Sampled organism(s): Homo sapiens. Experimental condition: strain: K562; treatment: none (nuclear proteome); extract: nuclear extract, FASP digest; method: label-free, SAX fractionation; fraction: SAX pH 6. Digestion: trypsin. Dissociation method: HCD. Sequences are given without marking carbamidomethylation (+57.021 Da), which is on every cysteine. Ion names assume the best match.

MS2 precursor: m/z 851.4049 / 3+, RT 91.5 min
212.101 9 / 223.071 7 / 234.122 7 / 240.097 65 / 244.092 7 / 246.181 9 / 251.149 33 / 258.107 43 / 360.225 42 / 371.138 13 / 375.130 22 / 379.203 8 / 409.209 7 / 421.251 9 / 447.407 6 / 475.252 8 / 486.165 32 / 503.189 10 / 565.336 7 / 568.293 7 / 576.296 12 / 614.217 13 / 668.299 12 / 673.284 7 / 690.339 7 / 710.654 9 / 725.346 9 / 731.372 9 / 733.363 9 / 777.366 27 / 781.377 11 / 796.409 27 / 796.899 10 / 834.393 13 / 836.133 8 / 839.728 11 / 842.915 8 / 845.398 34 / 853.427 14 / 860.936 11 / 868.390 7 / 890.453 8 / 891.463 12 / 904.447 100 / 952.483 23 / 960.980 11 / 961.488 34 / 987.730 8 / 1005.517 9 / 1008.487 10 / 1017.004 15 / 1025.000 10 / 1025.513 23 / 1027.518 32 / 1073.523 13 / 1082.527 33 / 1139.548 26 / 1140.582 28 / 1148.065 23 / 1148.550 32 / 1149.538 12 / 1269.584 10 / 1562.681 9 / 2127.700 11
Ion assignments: 246.181 y2 +VK; 360.225 y3 +N; 475.252 y4 +N[Deamidated]; 576.296 y5 +T; 690.339 y6 +N; 777.366 y7 +S; 890.453 y8 +L; 1027.518 y9 +H; 1140.582 y10 +I; 796.409 y14²⁺; 860.936 y15²⁺ +E; 904.447 y16²⁺ +S; 960.980 y17²⁺ +I; 1082.527 y19²⁺ +DQ; 1148.065 y20²⁺ +M; 258.107 b2 +EQ; 952.483 y17-NH3²⁺; 1073.523 y19-H2O²⁺; 1139.548 y20-NH3²⁺; 240.097 b2-H2O; 371.138 b3-H2O; 486.165 b4-H2O; 614.217 b5-H2O; 845.398 prec-H2O³⁺; 244.092 int DQ; 251.149 int HL; 375.130 int QMD; 503.189 int QMDQ
Possible peptides:
1. EQMDQISESNHLIHLSNTN[Deamidated]NVK (fairly confident)
2. EQMDQISESNHLIHLSNTNN[Deamidated]VK (doubtful)
Formula: C105H170N32O40S
Error: -1.7 ppm
Organism: Homo sapiens
Precursor neutral mass: 2551.193 Da
Order taken from the database: E1-Q2, D4-Q5, S9-L12, V21-K22